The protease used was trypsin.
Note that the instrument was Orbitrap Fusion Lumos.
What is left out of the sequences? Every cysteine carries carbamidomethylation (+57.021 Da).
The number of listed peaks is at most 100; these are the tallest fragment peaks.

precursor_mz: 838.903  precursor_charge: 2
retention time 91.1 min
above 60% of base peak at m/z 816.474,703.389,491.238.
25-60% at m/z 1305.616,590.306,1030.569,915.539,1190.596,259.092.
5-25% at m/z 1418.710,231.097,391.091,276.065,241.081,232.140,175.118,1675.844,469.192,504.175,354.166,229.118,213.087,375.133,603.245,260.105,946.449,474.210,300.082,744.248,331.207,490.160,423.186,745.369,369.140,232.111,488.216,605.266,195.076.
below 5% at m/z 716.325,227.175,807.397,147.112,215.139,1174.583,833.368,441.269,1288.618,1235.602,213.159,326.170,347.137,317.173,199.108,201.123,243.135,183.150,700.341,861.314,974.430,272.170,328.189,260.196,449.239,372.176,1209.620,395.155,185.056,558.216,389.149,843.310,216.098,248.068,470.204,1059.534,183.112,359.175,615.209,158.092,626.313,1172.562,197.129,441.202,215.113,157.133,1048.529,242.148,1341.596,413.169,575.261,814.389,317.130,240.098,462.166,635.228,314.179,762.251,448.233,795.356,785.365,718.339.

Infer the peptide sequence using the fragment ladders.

The precursor is at m/z 838.903, its charge is 2+, and its neutral mass is 1675.791 Da.

Series: y; read from: C-terminus; start: water plus a proton (19.018):
y1 175.118: +156.100 = R
y2 232.140: +57.022 = G
y3 331.207: +99.067 = V
y4 491.238: +160.031 = C(+57.02)
y5 590.306: +99.068 = V
y6 703.389: +113.083 = L/I
y7 816.474: +113.085 = L/I
y8 915.539: +99.065 = V
y9 1030.569: +115.030 = D
y10 1190.596: +160.027 = C(+57.02)
y11 1305.616: +115.020 = D
y12 1418.710: +113.094 = L/I
The gap from the last y ion to the whole peptide (MH+) is 258.09, which corresponds to maybe E + E

With a proton (1.007) as the starting point, the b ladder from the N-terminus reads:
b2 259.092: +258.085 = maybe E + E
b3 372.176: +113.084 = L/I
b(n) 762.251: +390.075 = an unresolved gap

Reading, N- to C-terminus: <gap 258.085>LDCDVLLVCVGR (unresolved stretches are given as masses). Each L may be isoleucine.

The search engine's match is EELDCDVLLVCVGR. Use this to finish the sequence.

EE accounts for the 258.085 gap (calc. 258.085).
Total: 1675.791 Da calculated, 1675.791 Da from the precursor.

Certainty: 99%
Peaks accounted for:
y1: 175.12
y2: 232.14
y3: 331.21
y4: 491.24
y5: 590.31
y6: 703.39
y7: 816.47
y8: 915.54
y9: 1030.57
y10: 1190.60
y11: 1305.62
y12: 1418.71
b2: 259.09
b3: 372.18
b6: 762.25
y1-NH3: 158.09
y2-NH3: 215.11
y3-NH3: 314.18
y4-NH3: 474.21
b2-H2O: 241.08
b3-H2O: 354.17
b4-H2O: 469.19
b6-H2O: 744.25
b7-H2O: 843.31
a2: 231.10
internal LD-CO: 201.12
internal VL: 213.16
internal EL-CO: 215.14
internal LL: 227.18
internal LD: 229.12
internal VC-CO: 232.11
internal EL: 243.14
internal DC-CO: 248.07
internal VC: 260.11
internal DC: 276.07
internal DVL: 328.19
internal VCV: 359.18
internal CDV: 375.13
internal LDC: 389.15
internal DCD: 391.09
internal DVLL: 441.27
internal CDVL: 488.22
internal DCDV: 490.16
internal LDCD: 504.18